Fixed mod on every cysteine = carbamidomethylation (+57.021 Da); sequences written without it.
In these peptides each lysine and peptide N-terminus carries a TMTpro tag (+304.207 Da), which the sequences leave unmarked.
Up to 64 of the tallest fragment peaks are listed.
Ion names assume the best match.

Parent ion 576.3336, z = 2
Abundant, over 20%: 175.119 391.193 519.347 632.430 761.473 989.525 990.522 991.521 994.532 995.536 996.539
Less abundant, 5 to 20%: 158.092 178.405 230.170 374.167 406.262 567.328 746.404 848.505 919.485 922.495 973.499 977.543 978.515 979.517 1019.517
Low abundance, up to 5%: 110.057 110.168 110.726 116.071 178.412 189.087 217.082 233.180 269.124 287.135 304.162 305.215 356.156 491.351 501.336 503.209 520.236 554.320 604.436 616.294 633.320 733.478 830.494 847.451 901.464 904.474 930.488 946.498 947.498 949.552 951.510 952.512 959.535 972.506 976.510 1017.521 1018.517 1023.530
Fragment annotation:
158.092	y1-NH3
175.119	y1
287.135	y2-NH3
304.162	y2
305.215	cleaved tag
374.167	y3-NH3
391.193	y3
406.262	b1
491.351	a2
501.336	b2-H2O
503.209	y4-NH3
519.347	b2
520.236	y4
567.328	precursor-H2O²⁺
604.436	a3
616.294	y5-NH3
632.430	b3
633.320	y5
733.478	a4
746.404	y6
761.473	b4
830.494	b5-H2O
848.505	b5
949.552	a6
959.535	b6-H2O
977.543	b6
Call: TILESER (0.65); alternatively TLLESER (0.35)
These differ only by I and L, which have the same mass.
Neutral mass: 1150.653 Da

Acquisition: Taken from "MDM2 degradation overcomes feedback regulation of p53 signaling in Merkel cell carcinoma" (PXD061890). Sample: Homo sapiens. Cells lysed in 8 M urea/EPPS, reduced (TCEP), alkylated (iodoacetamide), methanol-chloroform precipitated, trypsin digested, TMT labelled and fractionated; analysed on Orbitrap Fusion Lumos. Protease for the digest: trypsin. Acquired on Orbitrap Fusion Lumos with HCD.